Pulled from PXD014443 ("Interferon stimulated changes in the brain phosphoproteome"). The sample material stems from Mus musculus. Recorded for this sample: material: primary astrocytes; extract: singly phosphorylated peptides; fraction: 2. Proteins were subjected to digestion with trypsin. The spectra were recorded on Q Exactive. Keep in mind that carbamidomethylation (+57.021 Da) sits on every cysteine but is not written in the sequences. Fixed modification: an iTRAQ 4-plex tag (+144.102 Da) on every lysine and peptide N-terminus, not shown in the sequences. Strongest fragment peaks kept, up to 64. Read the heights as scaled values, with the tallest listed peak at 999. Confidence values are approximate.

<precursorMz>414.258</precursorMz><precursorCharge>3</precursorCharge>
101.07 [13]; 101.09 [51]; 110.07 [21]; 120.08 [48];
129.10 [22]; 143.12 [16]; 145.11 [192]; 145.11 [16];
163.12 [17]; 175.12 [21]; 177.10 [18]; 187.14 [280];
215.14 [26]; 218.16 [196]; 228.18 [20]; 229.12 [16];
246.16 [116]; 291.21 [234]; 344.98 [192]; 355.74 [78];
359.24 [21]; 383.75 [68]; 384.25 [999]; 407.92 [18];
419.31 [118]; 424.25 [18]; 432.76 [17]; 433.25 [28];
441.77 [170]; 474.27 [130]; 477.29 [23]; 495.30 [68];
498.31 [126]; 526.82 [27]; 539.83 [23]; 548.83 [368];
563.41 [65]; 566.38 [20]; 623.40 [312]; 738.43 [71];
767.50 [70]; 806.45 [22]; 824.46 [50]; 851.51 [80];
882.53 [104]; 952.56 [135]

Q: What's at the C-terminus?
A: Lysine, symbol K.

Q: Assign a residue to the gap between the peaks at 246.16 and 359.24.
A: Observed difference: 113.08. Matching residue: leucine or isoleucine (L/I). Residue mass: 113.08.

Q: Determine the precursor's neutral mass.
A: 1239.752 Da [(m/z − 1.00728) × 3].

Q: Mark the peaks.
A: immonium F = 120.08; tag ion = 145.11; a1 = 218.16; int. LD = 229.12; b1 = 246.16; y1 = 291.21; y3^2 = 355.74; b2 = 359.24; y4^2 = 384.25; y5-18^2 = 432.76; y5-17^2 = 433.25; y5^2 = 441.77; b3 = 474.27; int. GFK = 477.29; y6^2 = 498.31; y2 = 563.41; y4 = 767.50; y5 = 882.53

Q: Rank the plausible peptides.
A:
* TLDGFKK (confidence 0.99)